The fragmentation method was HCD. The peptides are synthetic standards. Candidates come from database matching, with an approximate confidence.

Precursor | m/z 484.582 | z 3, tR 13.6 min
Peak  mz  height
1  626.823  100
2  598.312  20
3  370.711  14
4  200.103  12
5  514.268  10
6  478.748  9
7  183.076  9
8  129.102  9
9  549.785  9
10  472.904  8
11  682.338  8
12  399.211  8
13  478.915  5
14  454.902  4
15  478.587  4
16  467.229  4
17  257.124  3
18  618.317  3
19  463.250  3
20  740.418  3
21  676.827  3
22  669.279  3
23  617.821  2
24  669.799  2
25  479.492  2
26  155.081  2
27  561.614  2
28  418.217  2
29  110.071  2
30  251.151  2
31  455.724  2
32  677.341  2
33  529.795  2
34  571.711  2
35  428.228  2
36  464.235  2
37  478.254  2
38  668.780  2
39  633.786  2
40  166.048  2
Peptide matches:
* AQGPAATDAPSRPGR: almost certain
Monoisotopic mass: 1450.7277 Da | Intensity explained: 75% | Cleavages seen: 7 of 14
Labelled peaks: 740.418 (y7); 370.711 (y7 2+); 428.228 (y8 2+); 478.748 (y9 2+); 514.268 (y10 2+); 549.785 (y11 2+); 598.312 (y12 2+); 399.211 (y12 3+); 626.823 (y13 2+); 418.217 (y13 3+); 200.103 (b2); 257.124 (b3); 617.821 (y13-H2O 2+); 682.338 (y14-NH3 2+); 183.076 (b2-NH3); 155.081 (internal GP)